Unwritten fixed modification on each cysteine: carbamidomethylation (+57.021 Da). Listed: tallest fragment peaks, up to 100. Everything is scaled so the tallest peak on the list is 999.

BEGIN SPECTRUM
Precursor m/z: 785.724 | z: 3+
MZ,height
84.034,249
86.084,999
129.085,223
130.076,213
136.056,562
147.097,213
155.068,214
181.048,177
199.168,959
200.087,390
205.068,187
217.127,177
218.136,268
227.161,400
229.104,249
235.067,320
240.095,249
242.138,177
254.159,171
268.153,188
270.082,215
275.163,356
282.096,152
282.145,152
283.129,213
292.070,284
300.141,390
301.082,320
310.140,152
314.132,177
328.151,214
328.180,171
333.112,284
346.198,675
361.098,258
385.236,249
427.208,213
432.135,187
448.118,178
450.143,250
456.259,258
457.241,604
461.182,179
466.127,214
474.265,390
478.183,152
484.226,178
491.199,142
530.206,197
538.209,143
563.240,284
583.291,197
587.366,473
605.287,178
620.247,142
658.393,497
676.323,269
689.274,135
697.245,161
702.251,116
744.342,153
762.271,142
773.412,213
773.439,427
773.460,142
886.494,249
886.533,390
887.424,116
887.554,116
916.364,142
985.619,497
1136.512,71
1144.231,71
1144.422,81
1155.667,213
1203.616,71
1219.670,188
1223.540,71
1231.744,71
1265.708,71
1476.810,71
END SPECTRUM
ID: IIMCSAM[+15.9949]GQQSM[+15.9949]VIDAIQAGAK, 85%
Modifications: oxidation on M7 and oxidation on M12
Intensity explained: 15%
Protein match: Chemotaxis protein CheY (cheY, P24072)
Residues: 78-99
Protein's organism: Bacillus subtilis
Residues the ladder does not order: I1-S5, M7-Q10, M12-V13, Q18-K22
Assignments:
y5-17: 457.24
y5: 474.27
y6: 587.37
b5: 605.29
y7: 658.39
b6: 676.32
y8: 773.41
y9: 886.49
b10: 1136.51
b11: 1223.54

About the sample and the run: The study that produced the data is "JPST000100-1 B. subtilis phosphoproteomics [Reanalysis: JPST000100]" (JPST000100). Species of origin: Bacillus subtilis. Conditions of this sample: extract: phosphopeptide enrichment. Cleaved with trypsin. Spectra from TripleTOF 5600.